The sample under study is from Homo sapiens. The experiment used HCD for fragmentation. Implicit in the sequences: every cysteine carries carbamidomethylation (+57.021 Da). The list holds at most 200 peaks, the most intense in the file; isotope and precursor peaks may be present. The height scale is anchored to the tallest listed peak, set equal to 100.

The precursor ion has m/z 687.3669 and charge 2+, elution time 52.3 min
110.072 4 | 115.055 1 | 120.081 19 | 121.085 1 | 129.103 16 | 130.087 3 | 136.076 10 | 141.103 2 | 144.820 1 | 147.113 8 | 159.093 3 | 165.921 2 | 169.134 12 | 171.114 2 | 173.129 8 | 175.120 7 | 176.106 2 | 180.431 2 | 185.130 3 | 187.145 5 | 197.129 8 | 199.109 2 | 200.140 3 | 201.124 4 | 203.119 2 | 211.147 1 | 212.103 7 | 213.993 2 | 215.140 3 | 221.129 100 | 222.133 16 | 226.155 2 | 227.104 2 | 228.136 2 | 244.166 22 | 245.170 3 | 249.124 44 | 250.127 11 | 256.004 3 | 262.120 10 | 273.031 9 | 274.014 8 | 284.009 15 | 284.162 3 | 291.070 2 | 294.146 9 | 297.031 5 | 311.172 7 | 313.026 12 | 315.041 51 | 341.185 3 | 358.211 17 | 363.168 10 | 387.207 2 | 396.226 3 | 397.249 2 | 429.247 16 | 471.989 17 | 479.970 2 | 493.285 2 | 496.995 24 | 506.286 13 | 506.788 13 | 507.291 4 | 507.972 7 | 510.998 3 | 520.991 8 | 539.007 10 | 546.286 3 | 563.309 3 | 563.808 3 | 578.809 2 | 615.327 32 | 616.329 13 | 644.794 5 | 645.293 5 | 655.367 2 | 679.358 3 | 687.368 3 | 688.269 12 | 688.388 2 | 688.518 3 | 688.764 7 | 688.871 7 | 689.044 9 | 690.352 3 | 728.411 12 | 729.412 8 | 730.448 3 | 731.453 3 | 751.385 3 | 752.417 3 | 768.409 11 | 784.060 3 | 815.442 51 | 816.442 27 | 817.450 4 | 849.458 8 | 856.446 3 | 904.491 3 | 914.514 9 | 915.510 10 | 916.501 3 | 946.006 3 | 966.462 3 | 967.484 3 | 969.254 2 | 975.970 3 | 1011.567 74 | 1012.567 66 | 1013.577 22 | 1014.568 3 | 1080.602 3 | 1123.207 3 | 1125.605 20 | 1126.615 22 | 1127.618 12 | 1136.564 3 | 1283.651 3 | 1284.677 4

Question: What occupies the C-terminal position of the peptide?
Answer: Residue: lysine (K).

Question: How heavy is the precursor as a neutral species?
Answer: By the relation M = (m/z − 1.00728) × 2, M is 1372.719 Da.

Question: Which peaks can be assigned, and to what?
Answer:
m/z 147.113: y1 +K
m/z 244.166: y2 +P
m/z 358.211: y3 +N
m/z 429.247: y4 +A
m/z 615.327: y5 +W
m/z 728.411: y6 +L
m/z 815.442: y7 +S
m/z 914.514: y8 +V
m/z 1011.567: y9 +P
m/z 506.286: y9²⁺
m/z 1125.605: y10 +N
m/z 563.309: y10²⁺
m/z 249.124: b2 +TF
m/z 363.168: b3 +N
m/z 129.103: y1-H2O
m/z 130.087: y1-NH3
m/z 226.155: y2-H2O
m/z 341.185: y3-NH3
m/z 221.129: a2
m/z 687.368: precursor²⁺
m/z 169.134: internal PV-CO
m/z 173.129: internal SL-CO
m/z 197.129: internal PV
m/z 201.124: internal SL
m/z 212.103: internal NP
m/z 262.120: internal FN
m/z 284.162: internal PVS
m/z 311.172: internal NPV
m/z 387.207: internal SLW
m/z 397.249: internal PVSL
m/z 120.081: immonium F
m/z 159.093: immonium W
m/z 121.085: immonium F 13C
m/z 222.133: a2 13C
m/z 245.170: y2 13C
m/z 250.127: b2 13C
m/z 506.788: y9²⁺ 13C
m/z 507.291: y9²⁺ 13C2
m/z 563.808: y10²⁺ 13C
m/z 616.329: y5 13C
m/z 729.412: y6 13C
m/z 816.442: y7 13C
m/z 817.450: y7 13C2
m/z 915.510: y8 13C
m/z 1012.567: y9 13C
m/z 1013.577: y9 13C2
m/z 1126.615: y10 13C
m/z 1127.618: y10 13C2

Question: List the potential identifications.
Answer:
* TFNPVSLWANPK	0.99

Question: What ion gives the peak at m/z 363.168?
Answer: Ion: b3. m/z: 363.168. Corresponds to the first 3 residues (TFN), charge 1+.